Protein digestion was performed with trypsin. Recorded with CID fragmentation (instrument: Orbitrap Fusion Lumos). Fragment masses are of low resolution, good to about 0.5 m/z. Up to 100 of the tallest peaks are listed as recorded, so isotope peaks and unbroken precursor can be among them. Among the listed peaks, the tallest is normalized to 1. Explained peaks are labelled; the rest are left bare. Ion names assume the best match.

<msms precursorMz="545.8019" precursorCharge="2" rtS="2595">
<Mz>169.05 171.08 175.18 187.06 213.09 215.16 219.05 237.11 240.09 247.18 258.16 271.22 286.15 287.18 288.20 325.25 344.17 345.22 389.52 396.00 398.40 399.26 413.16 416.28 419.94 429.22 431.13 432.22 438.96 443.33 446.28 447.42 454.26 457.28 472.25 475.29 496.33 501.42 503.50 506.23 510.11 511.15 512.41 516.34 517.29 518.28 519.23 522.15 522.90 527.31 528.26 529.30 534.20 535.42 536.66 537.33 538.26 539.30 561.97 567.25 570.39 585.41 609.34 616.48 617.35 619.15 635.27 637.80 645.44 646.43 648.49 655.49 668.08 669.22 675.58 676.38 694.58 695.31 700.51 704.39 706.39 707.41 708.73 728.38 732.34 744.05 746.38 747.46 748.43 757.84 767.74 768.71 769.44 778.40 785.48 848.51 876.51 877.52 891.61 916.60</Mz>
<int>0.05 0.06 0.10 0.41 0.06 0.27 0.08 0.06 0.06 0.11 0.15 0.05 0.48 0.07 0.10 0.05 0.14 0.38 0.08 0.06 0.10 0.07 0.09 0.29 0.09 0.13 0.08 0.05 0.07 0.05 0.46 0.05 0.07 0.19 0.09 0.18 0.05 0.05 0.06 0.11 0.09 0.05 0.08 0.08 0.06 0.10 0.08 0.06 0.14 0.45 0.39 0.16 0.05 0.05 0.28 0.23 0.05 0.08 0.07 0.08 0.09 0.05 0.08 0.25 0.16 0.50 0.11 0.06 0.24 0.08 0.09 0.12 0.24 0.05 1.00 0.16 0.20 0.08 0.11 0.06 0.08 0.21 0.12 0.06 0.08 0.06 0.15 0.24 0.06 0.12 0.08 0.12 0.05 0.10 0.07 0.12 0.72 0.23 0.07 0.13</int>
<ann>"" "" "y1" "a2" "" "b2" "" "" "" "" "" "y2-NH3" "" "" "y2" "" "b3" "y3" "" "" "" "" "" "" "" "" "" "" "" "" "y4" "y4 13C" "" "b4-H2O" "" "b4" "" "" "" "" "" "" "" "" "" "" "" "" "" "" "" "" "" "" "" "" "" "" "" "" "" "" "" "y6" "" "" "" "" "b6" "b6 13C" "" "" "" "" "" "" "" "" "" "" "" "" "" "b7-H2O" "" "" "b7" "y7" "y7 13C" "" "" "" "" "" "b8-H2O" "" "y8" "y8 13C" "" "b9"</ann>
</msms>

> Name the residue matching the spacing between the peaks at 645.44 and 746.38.
For a gap of 100.94, the match is threonine (T), with residue mass 101.05.

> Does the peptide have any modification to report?
The answer is no.

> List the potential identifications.
TLEMAVTGIR
Assignment confidence: confident, 99%
Other contenders: n/a

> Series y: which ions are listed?
y1, y2, y3, y4, y6, y7 and y8.

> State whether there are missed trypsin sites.
No missed sites.